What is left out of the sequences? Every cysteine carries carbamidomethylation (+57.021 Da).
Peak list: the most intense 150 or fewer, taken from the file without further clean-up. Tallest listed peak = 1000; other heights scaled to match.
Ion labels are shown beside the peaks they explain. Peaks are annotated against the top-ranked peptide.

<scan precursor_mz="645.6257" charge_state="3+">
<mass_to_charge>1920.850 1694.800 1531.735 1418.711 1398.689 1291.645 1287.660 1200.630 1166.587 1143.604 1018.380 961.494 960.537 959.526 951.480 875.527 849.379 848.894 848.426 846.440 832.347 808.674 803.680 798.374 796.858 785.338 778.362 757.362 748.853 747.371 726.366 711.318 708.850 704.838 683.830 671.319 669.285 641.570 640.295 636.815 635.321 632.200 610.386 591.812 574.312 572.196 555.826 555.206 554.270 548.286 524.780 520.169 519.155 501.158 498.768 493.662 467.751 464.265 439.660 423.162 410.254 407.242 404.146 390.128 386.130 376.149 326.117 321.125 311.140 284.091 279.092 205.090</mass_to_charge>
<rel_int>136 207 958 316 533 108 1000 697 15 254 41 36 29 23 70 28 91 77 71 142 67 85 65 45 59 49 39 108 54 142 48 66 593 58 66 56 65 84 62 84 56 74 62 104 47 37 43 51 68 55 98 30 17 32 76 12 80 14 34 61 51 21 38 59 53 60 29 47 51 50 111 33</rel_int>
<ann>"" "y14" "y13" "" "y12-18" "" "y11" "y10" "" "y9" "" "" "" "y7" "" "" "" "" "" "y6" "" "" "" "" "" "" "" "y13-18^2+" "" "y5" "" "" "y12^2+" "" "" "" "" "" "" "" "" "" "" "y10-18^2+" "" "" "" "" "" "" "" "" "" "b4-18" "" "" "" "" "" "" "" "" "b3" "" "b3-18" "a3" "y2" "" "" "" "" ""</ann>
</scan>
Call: (-17.03)-QEYDESGPSIVHRKCF
Match probability: 0.99
Modifications: cyclisation to pyroglutamate on the N-terminus
Molecular formula: C84H123N23O28S
Bond coverage: 10 of 15
Observed mass: 1933.855 Da
Order not shown by the fragments: Q1-E2, P8-S9, H12-K14, C15-F16

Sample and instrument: The sample was taken from Mus musculus. The sample: material: sperm from caudal epididymis; time: 8 weeks old; multiplexed genotypes: Tmem232 knockout and wild type. The digestion used trypsin. Mass spectrometer: timsTOF Pro. Peaks come from MaxQuant's processed lists, in which most multiply charged fragments are given as 1+.